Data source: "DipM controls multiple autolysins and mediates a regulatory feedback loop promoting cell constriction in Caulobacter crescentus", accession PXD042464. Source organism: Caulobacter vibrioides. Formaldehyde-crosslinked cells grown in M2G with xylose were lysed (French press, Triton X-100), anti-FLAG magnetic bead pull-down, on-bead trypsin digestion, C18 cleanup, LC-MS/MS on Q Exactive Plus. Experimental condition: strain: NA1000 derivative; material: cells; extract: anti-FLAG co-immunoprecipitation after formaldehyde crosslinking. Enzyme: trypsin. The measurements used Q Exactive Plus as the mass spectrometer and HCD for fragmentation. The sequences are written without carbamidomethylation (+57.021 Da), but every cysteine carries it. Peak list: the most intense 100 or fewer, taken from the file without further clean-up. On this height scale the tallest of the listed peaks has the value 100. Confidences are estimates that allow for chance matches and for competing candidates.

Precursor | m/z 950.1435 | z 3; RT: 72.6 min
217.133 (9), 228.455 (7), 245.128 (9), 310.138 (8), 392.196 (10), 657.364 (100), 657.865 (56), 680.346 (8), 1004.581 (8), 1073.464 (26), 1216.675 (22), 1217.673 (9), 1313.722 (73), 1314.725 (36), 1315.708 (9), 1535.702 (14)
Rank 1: AHPEMSLGSYPFFAPPDVYGANLVLR
ID confidence: 60%
Precursor neutral mass: 2847.409 Da
Fragment annotation: 1004.581 = y(9) | 1216.675 = y(11) | 1313.722 = y(12) | 657.364 = y(12)^2+ | 1073.464 = b(10) | 1535.702 = b(14) | 217.133 = int PF-CO | 245.128 = int PF | 310.138 = int PPD | 392.196 = int PFF | 657.865 = y(12)^2+ 13C | 1217.673 = y(11) 13C | 1314.725 = y(12) 13C